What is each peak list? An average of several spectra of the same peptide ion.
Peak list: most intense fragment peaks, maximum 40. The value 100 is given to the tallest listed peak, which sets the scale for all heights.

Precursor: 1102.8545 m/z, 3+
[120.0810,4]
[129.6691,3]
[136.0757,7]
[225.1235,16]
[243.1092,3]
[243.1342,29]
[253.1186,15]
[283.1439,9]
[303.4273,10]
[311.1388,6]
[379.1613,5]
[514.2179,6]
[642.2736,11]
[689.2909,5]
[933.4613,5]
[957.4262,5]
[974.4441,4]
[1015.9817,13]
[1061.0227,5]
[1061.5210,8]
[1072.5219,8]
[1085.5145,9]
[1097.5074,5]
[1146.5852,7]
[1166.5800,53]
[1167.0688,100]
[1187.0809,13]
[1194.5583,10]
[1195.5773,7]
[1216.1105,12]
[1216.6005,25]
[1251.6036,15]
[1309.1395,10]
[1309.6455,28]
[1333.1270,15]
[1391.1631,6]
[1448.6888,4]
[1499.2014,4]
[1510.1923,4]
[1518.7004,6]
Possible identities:
1. FYTNYWVPNPNLRPETN(deam)ETQEYGFGLR (0.35)
2. FYTNYWVPN(deam)PNLRPETNETQEYGFGLR (0.30)
3. FYTNYWVPNPN(deam)LRPETNETQEYGFGLR (0.25)
Interpreted peaks (top candidate):
120.0810 F immonium
136.0757 Y immonium
283.1439 a_2+
311.1388 b_2+
379.1613 int(YTN)
689.2909 b_5+
957.4262 b_7-NH3+
974.4441 b_7+
1061.5210 y_18++
1167.0688 y_20++
1216.6005 y_21++
1309.6455 y_22++
1391.1631 y_23++
1510.1923 b_25++

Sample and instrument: Species: Escherichia coli. Note that fragmentation was by HCD.